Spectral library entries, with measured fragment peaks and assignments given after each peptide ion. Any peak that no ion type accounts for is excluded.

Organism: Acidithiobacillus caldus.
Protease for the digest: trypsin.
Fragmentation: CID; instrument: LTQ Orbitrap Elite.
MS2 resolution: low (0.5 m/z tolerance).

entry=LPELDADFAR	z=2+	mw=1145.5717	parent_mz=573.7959
# mass I(rel) Ion
1 936.44 15 y8
2 807.40 13 y7
3 754.41 6 b7
4 694.37 21 y6
5 579.32 9 y5
6 564.51 52 prec-H2O^2+
7 562.21 10 y5-NH3
8 561.33 8 y5-H2O
9 517.26 100 y9^2+
10 508.24 12 y4
11 425.30 7 a4
12 393.23 9 y3
13 340.19 15 b3
14 246.11 22 y2
15 175.16 10 y1
Confidence: high, 99%

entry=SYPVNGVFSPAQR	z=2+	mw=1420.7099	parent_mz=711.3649
# mass I(rel) Ion
1 1171.56 4 y11
2 975.45 7 y9
3 951.41 4 b9
4 864.45 4 b8
5 861.39 9 y8
6 705.30 9 y6
7 687.32 3 y6-H2O
8 600.23 6 b6-H2O
9 586.27 100 y11^2+
10 558.26 13 y5
11 471.24 8 y4
Confidence: high, 99%